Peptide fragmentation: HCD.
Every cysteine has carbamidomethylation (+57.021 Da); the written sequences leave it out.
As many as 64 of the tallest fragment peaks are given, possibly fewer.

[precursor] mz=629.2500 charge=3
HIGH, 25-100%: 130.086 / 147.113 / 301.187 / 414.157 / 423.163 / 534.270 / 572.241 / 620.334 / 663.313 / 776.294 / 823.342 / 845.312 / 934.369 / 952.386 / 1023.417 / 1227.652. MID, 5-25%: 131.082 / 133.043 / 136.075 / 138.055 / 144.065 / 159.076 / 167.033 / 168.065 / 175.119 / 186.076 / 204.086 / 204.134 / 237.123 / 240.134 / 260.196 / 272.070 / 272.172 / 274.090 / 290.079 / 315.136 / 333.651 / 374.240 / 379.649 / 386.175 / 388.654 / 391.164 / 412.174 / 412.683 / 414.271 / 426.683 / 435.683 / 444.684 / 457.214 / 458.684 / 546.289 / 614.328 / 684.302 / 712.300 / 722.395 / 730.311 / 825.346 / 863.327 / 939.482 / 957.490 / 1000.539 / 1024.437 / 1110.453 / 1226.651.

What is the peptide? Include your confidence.
RDGGADGM[Oxidation]SAECECNIK
Estimated probability: 90%

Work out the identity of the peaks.
y1-NH3 = 130.09, SA-CO internal = 131.08, imm. C(cam) = 133.04, y1 = 147.11, SA internal = 159.08, y2 = 260.20, EC-H2O internal = 272.07, EC internal = 290.08, b7(2+) = 315.14, y3 = 374.24, b8-H2O(2+) = 379.65, b4 = 386.18, b8(2+) = 388.65, y6(2+) = 412.17, b9-H2O(2+) = 423.16, b5 = 457.21, b10-H2O(2+) = 458.68, y4 = 534.27, b6 = 572.24, y5 = 663.31, b8-CH4SO = 712.30, b8 = 776.29, y6 = 823.34, b9-H2O = 845.31, b9 = 863.33, b10 = 934.37, y7 = 952.39, y8 = 1023.42, y9 = 1110.45

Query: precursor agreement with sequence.
Taking 629.2540 as the calculated m/z, the error equals -6.3 ppm.

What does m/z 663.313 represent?
The peak at m/z 663.313 belongs to y5, i.e. the last 5 residues (ECNIK), charge 1+.